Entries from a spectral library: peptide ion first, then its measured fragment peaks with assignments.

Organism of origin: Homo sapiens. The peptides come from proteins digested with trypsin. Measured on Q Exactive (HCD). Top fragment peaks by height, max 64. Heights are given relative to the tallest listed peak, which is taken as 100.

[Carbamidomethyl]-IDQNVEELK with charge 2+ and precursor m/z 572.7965
101.071 4 imm Q
102.055 2 imm E
110.072 5
120.081 3
129.066 2
129.102 13 y1-18
130.086 5 y1-17
131.117 3
133.043 2
136.076 3
143.118 100 a1
147.113 11 y1
155.118 1
175.119 5
183.113 2
183.149 2
185.128 2
197.128 3
198.124 4
200.139 5
213.123 3
214.155 3
215.139 2
229.118 2 int(VE)
241.118 2
242.149 3
245.076 2
246.126 2
257.095 1
258.144 8 a2
260.196 7 y2
274.122 3
284.161 2
286.139 12 b2
358.159 2 int(VEE)
371.228 3 y3-18
389.240 4 y3
414.198 3 b3
424.252 2
441.196 2
444.754 9
460.285 2
472.198 1
488.281 2
500.263 2
518.281 7 y4
528.239 2 b4
543.241 1
555.321 2
559.353 1
570.270 1
617.342 5
618.354 1
627.307 3 b5
660.404 7
731.391 8 y6
745.380 2
820.431 1
841.437 1 y7-18
842.425 8 y7-17
859.451 11 y7
957.449 2 y8-17
974.475 24 y8
986.462 2
Confidence: fairly confident